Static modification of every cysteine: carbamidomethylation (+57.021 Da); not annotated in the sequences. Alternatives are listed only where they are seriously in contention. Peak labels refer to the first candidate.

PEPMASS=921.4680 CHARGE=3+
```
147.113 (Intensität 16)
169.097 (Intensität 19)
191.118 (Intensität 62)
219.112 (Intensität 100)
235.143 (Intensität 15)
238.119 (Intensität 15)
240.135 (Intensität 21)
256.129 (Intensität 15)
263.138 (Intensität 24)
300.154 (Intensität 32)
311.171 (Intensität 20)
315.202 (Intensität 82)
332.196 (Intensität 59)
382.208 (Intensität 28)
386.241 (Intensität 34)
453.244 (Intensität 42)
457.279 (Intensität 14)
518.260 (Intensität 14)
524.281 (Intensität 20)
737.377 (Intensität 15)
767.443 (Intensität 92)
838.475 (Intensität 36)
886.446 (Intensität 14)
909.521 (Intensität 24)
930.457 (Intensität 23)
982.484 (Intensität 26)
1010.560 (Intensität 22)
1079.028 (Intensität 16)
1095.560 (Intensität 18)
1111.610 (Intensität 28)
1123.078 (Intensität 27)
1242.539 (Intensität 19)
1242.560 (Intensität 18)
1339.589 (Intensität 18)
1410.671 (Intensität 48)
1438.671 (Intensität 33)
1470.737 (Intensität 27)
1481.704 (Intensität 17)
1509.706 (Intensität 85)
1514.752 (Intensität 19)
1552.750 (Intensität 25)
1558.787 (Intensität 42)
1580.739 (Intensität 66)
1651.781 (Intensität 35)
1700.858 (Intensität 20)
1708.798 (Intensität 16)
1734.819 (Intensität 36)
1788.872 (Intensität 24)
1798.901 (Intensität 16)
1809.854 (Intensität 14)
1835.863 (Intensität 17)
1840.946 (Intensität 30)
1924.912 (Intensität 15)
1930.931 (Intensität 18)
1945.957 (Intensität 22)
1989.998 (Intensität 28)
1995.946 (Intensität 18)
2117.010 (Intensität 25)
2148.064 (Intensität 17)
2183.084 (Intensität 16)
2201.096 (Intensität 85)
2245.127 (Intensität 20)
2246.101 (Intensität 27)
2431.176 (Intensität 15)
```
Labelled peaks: none made
ID: unknown

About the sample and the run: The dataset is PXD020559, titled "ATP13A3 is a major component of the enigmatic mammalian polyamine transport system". Sampled organism(s): Cricetulus griseus. The study asks why mutant Chinese hamster ovary cells (CHO-MG) take up less polyamine and resist the polyamine synthesis inhibitor MGBG. Label-free membrane proteomics compared four biological replicates each of wild-type CHO and CHO-MG cells, alongside genome sequencing and knockdown or complementation of ATP13A3. The digest was prepared with trypsin. Measurements were performed with Q Exactive HF as the instrument. Multiply charged fragments may be listed at their singly charged m/z, since the data were charge-deconvoluted.